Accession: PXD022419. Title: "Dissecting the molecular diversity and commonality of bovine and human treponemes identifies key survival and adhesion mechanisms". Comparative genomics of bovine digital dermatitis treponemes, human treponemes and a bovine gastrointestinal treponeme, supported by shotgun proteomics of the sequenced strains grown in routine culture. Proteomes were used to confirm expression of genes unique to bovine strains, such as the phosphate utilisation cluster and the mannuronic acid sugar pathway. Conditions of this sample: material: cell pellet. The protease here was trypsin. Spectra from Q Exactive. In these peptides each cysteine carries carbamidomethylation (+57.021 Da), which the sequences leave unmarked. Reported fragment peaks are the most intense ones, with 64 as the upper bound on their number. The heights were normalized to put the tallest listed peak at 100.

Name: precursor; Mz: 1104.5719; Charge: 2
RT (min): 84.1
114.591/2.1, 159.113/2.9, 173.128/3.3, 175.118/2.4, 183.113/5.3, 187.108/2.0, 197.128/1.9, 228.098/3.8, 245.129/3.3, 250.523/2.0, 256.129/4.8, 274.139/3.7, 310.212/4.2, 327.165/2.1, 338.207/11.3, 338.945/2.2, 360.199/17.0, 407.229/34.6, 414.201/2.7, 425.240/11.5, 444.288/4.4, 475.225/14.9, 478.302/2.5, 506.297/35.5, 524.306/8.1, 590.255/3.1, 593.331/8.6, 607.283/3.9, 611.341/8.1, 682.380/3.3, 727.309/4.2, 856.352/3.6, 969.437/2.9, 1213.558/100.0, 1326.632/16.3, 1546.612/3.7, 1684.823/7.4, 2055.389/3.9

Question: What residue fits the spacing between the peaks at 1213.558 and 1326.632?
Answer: The gap amounts to 113.074; the matching residue is leucine or isoleucine (L/I) at residue mass 113.084.

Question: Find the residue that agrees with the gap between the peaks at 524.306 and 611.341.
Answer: The residue matching the gap of 87.035 is serine (S), residue mass 87.032.

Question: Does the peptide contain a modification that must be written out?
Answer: Yes, the following: cyclisation to pyroglutamate on the N-terminus.

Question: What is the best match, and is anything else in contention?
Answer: [-17.0265]-QIISVSASLIPFLEHDDANR
Assignment confidence: 0.99
Also possible: nothing close

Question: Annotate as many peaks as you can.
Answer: 159.113 -> internal SV-CO; 175.118 -> y1; 187.108 -> internal SV; 197.128 -> a2; 245.129 -> internal PF; 256.129 -> internal SVS-H2O; 274.139 -> internal SVS; 310.212 -> a3; 338.207 -> b3; 360.199 -> y3; 407.229 -> b4-H2O; 425.240 -> b4; 475.225 -> y4; 506.297 -> b5-H2O; 524.306 -> b5; 590.255 -> y5; 593.331 -> b6-H2O; 607.283 -> y10(2+); 611.341 -> b6; 682.380 -> b7; 727.309 -> y6; 856.352 -> y7; 969.437 -> y8; 1213.558 -> y10; 1326.632 -> y11; 1684.823 -> y15

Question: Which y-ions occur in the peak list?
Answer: y1, y3, y4, y5, y6, y7, y8, y10, y11 and y15.

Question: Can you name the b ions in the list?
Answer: b3, b4, b5, b6 and b7.

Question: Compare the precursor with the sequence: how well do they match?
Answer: The m/z calculates to 1104.5684, so the error is +3.2 ppm.

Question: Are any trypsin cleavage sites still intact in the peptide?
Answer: None.